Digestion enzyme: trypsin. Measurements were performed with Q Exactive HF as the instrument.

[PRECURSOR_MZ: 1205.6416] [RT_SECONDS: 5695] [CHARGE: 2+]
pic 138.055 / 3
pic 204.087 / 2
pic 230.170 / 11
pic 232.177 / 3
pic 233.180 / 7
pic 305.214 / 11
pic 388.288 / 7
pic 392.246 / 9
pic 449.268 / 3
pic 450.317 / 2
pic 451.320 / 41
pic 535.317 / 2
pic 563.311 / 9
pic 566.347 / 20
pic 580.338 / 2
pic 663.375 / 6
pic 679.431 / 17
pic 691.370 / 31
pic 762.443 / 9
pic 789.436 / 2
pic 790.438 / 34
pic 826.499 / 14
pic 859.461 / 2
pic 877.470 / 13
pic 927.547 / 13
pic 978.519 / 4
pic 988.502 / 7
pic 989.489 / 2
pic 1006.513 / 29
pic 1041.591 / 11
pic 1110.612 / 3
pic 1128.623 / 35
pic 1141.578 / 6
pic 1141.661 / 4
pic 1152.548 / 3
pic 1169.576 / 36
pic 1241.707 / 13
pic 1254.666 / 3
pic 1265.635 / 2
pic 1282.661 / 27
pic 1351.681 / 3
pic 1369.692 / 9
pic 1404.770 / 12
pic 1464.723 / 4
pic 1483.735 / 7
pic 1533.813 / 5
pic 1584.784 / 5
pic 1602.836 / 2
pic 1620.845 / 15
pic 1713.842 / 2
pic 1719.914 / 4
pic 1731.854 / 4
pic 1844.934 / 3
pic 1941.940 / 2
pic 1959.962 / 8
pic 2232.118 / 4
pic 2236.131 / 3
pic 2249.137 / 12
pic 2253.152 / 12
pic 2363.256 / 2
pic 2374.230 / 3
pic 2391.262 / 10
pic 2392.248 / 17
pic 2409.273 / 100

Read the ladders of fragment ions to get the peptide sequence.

The 2+ precursor ion, m/z 1205.6416, has neutral mass 2409.269 Da.

Series: y; read from: C-terminus; start: water plus a proton (19.018):
y1 451.320: +432.302 = K(+304.21)
y2 566.347: +115.027 = D
y3 679.431: +113.084 = L/I
y4 826.499: +147.068 = F
y5 927.547: +101.048 = T
y6 1041.591: +114.044 = N
y7 1128.623: +87.032 = S
y8 1241.707: +113.084 = L/I
y9 1404.770: +163.063 = Y
y10 1533.813: +129.043 = E
y11 1620.845: +87.032 = S
y12 1719.914: +99.069 = V
Intact peptide (MH+) less the final y ion: 690.36 = a gap (residues unknown)

b ladder from the N-terminus, baseline proton = 1.007:
b1 392.246: +391.239 = S with the terminal +304.21
b2 449.268: +57.022 = G
b3 563.311: +114.043 = N
b4 691.370: +128.059 = Q
b5 790.438: +99.068 = V
b6 877.470: +87.032 = S
b7 1006.513: +129.043 = E
b8 1169.576: +163.063 = Y
b9 1282.661: +113.085 = L/I
b10 1369.692: +87.031 = S
b11 1483.735: +114.043 = N
b12 1584.784: +101.049 = T
b13 1731.854: +147.070 = F
b14 1844.934: +113.080 = L/I
b15 1959.962: +115.028 = D
From the last b ion to the whole peptide (MH+ - H2O): 432.30 = K(+304.21)

(+304.21)-SGNQVSEYISNTFLDK(+304.21) is the matched peptide, and its calculated mass is 2409.267 Da. The mass differences alone cannot distinguish L from I.

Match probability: 99%
Fragment annotation:
451.320,y1+
566.347,y2+
679.431,y3+
826.499,y4+
927.547,y5+
1041.591,y6+
1128.623,y7+
1241.707,y8+
1404.770,y9+
1533.813,y10+
1620.845,y11+
1719.914,y12+
392.246,b1+
449.268,b2+
563.311,b3+
691.370,b4+
790.438,b5+
877.470,b6+
1006.513,b7+
1169.576,b8+
1282.661,b9+
1369.692,b10+
1483.735,b11+
1584.784,b12+
1731.854,b13+
1844.934,b14+
1959.962,b15+
1110.612,y7-H2O+
1602.836,y11-H2O+
859.461,b6-H2O+
988.502,b7-H2O+
989.489,b7-NH3+
1152.548,b8-NH3+
1265.635,b9-NH3+
1351.681,b10-H2O+
1713.842,b13-H2O+
1941.940,b15-H2O+
535.317,a3+
663.375,a4+
762.443,a5+
978.519,a7+
1141.578,a8+
1254.666,a9+
305.214,cleaved tag